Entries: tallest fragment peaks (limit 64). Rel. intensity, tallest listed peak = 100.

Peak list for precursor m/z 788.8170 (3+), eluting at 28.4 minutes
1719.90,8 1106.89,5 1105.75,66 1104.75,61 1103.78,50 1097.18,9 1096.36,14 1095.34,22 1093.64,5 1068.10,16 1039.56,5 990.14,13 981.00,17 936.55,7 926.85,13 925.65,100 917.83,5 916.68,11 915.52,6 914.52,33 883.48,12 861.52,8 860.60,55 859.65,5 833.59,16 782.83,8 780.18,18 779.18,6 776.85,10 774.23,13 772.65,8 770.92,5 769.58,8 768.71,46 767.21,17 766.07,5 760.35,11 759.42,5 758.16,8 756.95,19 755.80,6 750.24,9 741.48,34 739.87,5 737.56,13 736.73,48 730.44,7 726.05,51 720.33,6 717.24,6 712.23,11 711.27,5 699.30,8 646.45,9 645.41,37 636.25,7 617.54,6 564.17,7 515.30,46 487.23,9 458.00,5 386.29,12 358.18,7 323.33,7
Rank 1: (+229.16)-GVEPSPSPIK(+229.16)PGDIK(+229.16)R
Match confidence: near certain, 99%
Also possible: none close
Mass error: +6.2 ppm
Explained intensity: 49%
Cleavages seen: 10 of 15
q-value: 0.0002
From protein: Ubiquitin recognition factor in ER-associated degradation protein 1 (Ufd1, P70362)
Location: 241-256
Taxon: Mus musculus
Observed mass: 2363.429 Da
Interpreted peaks:
1719.90,8 [b13] 1106.89,5 [?] 1105.75,66 [?] 1104.75,61 [?] 1103.78,50 [?] 1097.18,9 [?] 1096.36,14 [?] 1095.34,22 [?] 1093.64,5 [b9] 1068.10,16 [?] 1039.56,5 [y15++] 990.14,13 [y14++] 981.00,17 [y14-H2O++] 936.55,7 [?] 926.85,13 [?] 925.65,100 [y13++] 917.83,5 [?] 916.68,11 [y13-H2O++] 915.52,6 [y6 M+1] 914.52,33 [y6] 883.48,12 [b7] 861.52,8 [?] 860.60,55 [b13++] 859.65,5 [?] 833.59,16 [y11++] 782.83,8 [prec-H2O+++] 780.18,18 [?] 779.18,6 [?] 776.85,10 [?] 774.23,13 [b11++] 772.65,8 [?] 770.92,5 [?] 769.58,8 [?] 768.71,46 [?] 767.21,17 [?] 766.07,5 [?] 760.35,11 [y4] 759.42,5 [?] 758.16,8 [?] 756.95,19 [?] 755.80,6 [?] 750.24,9 [?] 741.48,34 [y9++] 739.87,5 [?] 737.56,13 [?] 736.73,48 [?] 730.44,7 [?] 726.05,51 [b10++] 720.33,6 [?] 717.24,6 [?] 712.23,11 [?] 711.27,5 [?] 699.30,8 [b5] 646.45,9 [y3 M+1] 645.41,37 [y3] 636.25,7 [?] 617.54,6 [y13+++] 564.17,7 [?] 515.30,46 [b3] 487.23,9 [a3] 458.00,5 [y6++] 386.29,12 [b2] 358.18,7 [a2] 323.33,7 [y3++]

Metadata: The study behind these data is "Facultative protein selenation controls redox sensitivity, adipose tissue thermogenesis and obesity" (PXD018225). organism=Mus musculus. Digestion enzyme: trypsin. Instrument used: LTQ Orbitrap Velos. Fragmentation used: CID. Fragment m/z values are accurate only to about 0.5.